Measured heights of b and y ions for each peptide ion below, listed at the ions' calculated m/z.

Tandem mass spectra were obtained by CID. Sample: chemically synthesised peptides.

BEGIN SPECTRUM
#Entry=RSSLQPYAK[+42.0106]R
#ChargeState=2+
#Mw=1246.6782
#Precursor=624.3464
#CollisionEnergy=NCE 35
m/z	Relative intensity (%)	annotation
1091.584	45	y9
1073.574	55	b9
1004.552	23	y8
917.520	7	y7
903.468	43	b8
832.431	24	b7
804.436	20	y6
676.378	57	y5
669.368	7	b6
579.325	11	y4
572.315	100	b5
546.296	24	y9 2+
537.291	20	b9 2+
459.264	2	y7 2+
452.238	6	b8 2+
444.257	11	b4
416.262	12	y3
402.722	6	y6 2+
345.224	18	y2
338.692	2	y5 2+
335.188	2	b6 2+
331.172	4	b3
286.661	3	b5 2+
244.140	2	b2
175.119	2	y1
END SPECTRUM

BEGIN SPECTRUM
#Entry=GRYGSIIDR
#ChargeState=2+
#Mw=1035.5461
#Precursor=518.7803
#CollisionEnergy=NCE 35
m/z	Relative intensity (%)	annotation
862.442	100	b8
823.431	36	y7
747.415	21	b7
660.367	24	y6
634.331	13	b6
603.346	9	y5
490.270	5	y8 2+
403.230	9	y3
377.193	2	b3
290.146	3	y2
214.130	8	b2
175.119	39	y1
END SPECTRUM

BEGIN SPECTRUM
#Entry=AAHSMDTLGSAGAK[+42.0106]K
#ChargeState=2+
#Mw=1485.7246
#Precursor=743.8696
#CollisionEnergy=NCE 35
m/z	Relative intensity (%)	annotation
1340.626	11	b14
1207.599	39	y12
1170.521	9	b13
1120.567	24	y11
1099.484	4	b12
1042.462	10	b11
989.526	31	y10
971.425	7	b10
884.393	10	b9
874.499	25	y9
827.372	19	b8
773.452	11	y8
714.288	8	b7
708.351	20	y14 2+
672.832	100	y13 2+
670.817	3	b14 2+
660.367	45	y7
613.240	20	b6
604.303	2	y12 2+
603.346	13	y6
585.764	3	b13 2+
560.787	1	y11 2+
516.314	12	y5
498.213	10	b5
495.267	1	y10 2+
445.277	14	y4
437.753	3	y9 2+
414.189	2	b8 2+
388.255	3	y3
387.229	2	y8 2+
367.172	7	b4
317.218	9	y2
280.140	8	b3
END SPECTRUM

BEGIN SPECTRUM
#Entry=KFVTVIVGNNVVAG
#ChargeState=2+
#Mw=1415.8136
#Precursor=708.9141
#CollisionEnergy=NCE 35
m/z	Relative intensity (%)	annotation
1270.752	8	b12
1171.683	30	b11
1141.658	3	y12
1072.615	3	b10
1042.589	9	y11
958.572	7	b9
941.541	6	y10
844.529	3	b8
842.473	32	y9
787.508	53	b7
729.389	28	y8
688.439	48	b6
671.398	100	b13 2+
635.880	76	b12 2+
630.321	34	y7
586.345	56	b11 2+
575.355	30	b5
573.299	4	y6
536.811	6	b10 2+
476.287	7	b4
459.256	3	y5
375.239	5	b3
345.213	2	y4
246.145	5	y3
END SPECTRUM

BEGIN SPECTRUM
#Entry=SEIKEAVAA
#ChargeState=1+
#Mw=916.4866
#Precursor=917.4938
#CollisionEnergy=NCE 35
m/z	Relative intensity (%)	annotation
828.446	88	b8
757.409	100	b7
701.419	10	y7
658.341	23	b6
588.335	5	y6
587.304	11	b5
458.261	3	b4
330.166	2	b3
END SPECTRUM

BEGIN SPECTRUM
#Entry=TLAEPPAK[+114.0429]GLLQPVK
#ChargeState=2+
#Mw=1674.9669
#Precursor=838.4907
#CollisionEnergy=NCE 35
m/z	Relative intensity (%)	annotation
1390.805	1	y12
1333.747	4	b12
1261.763	23	y11
1205.689	1	b11
1164.710	3	y10
996.620	1	y8
922.499	3	b8
787.967	2	y14 2+
765.438	2	b14 2+
754.482	5	y7
731.425	9	y13 2+
697.461	1	y6
695.906	2	y12 2+
680.361	1	b7
631.385	100	y11 2+
584.377	1	y5
582.859	3	y10 2+
471.293	2	y4
415.219	3	b4
343.234	4	y3
286.176	1	b3
END SPECTRUM

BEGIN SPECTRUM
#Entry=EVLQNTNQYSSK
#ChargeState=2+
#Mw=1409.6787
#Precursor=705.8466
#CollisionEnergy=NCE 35
m/z	Relative intensity (%)	annotation
1264.580	3	b11
1182.575	9	y10
1177.548	5	b10
1090.516	7	b9
1069.491	33	y9
941.432	64	y8
927.453	8	b8
827.389	24	y7
799.394	2	b7
726.342	23	y6
685.352	6	b6
641.325	1	y11 2+
612.299	11	y5
591.791	100	y10 2+
584.304	18	b5
535.249	29	y9 2+
484.240	25	y4
470.261	8	b4
342.202	5	b3
321.177	19	y3
234.145	3	y2
229.118	5	b2
END SPECTRUM

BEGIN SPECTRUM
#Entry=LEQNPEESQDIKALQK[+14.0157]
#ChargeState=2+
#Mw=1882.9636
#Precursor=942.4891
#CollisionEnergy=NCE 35
m/z	Relative intensity (%)	annotation
1723.850	5	b15
1595.791	8	b14
1513.786	10	y13
1482.707	6	b13
1411.670	3	b12
1399.743	100	y12
1302.690	9	y11
1283.575	10	b11
1173.647	27	y10
1170.491	21	b10
1055.464	3	b9
1044.605	54	y9
957.573	11	y8
927.405	6	b8
885.947	8	y15 2+
862.429	1	b15 2+
840.373	12	b7
829.514	17	y7
821.426	34	y14 2+
798.399	2	b14 2+
757.396	26	y13 2+
741.857	2	b13 2+
714.487	42	y6
711.331	5	b6
700.375	47	y12 2+
651.849	3	y11 2+
601.403	18	y5
587.327	2	y10 2+
582.288	2	b5
522.806	2	y9 2+
485.235	8	b4
473.308	19	y4
402.271	5	y3
371.193	4	b3
289.187	2	y2
END SPECTRUM

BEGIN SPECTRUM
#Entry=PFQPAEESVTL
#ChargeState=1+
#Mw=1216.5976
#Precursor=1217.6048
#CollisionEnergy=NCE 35
m/z	Relative intensity (%)	annotation
1086.510	62	b10
985.463	92	b9
973.484	16	y9
886.394	37	b8
845.425	100	y8
799.362	87	b7
677.335	2	y6
670.320	39	b6
541.277	32	b5
470.240	2	b4
373.187	29	b3
END SPECTRUM

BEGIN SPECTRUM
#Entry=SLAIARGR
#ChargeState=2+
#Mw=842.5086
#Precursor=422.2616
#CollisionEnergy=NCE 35
m/z	Relative intensity (%)	annotation
669.404	30	b7
643.400	48	y6
612.383	23	b6
572.363	29	y5
459.279	45	y4
456.282	73	b5
388.242	18	y3
385.245	16	b4
378.746	38	y7 2+
335.206	4	b7 2+
322.204	84	y6 2+
306.695	9	b6 2+
286.685	29	y5 2+
272.160	95	b3
232.140	25	y2
230.143	5	y4 2+
201.123	100	b2
175.119	52	y1
END SPECTRUM

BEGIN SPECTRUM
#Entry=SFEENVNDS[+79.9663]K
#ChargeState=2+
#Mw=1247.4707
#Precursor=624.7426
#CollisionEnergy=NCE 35
m/z	Relative intensity (%)	annotation
1102.372	8	b9
1014.378	63	y8
935.374	8	b8
885.335	36	y7
820.347	6	b7
756.292	55	y6
706.304	26	b6
642.249	21	y5
607.236	100	b5
581.227	26	y9 2+
543.181	68	y4
507.692	25	y8 2+
493.193	28	b4
443.171	2	y7 2+
429.138	14	y3
378.650	4	y6 2+
364.150	15	b3
321.628	3	y5 2+
314.111	11	y2
235.108	46	b2
END SPECTRUM

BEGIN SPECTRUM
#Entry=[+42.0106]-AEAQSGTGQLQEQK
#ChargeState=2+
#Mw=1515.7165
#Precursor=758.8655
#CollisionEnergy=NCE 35
m/z	Relative intensity (%)	annotation
1370.618	11	b13
1274.634	1	y12
1242.560	23	b12
1203.596	12	y11
1113.517	31	b11
1075.538	78	y10
988.506	78	y9
985.458	100	b10
931.484	29	y8
872.374	25	b9
830.437	82	y7
773.415	19	y6
744.316	6	b8
702.342	44	y13 2+
687.294	54	b7
645.357	76	y5
637.820	47	y12 2+
602.302	29	y11 2+
586.247	4	b6
538.273	1	y10 2+
532.273	70	y4
529.225	55	b5
494.757	1	y9 2+
442.193	23	b4
404.214	45	y3
314.135	34	b3
275.171	14	y2
243.098	14	b2
END SPECTRUM

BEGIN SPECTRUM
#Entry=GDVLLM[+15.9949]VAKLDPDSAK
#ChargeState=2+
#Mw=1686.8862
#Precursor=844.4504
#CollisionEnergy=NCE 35
m/z	Relative intensity (%)	annotation
1541.788	5	b15
1470.751	2	b14
1383.719	8	b13
1303.693	5	y12
1190.609	8	y11
1171.639	100	b11
1056.612	12	b10
1043.573	9	y10
944.505	16	y9
943.528	2	b9
873.468	10	y8
815.433	23	b8
771.398	9	b15 2+
758.426	24	y14 2+
745.373	13	y7
744.396	7	b7
735.879	2	b14 2+
708.892	17	y13 2+
692.363	5	b13 2+
652.350	6	y12 2+
645.328	3	b6
632.289	9	y6
595.808	2	y11 2+
528.810	1	b10 2+
517.262	83	y5
498.292	3	b5
472.756	1	y9 2+
385.208	2	b4
305.182	9	y3
272.124	2	b3
END SPECTRUM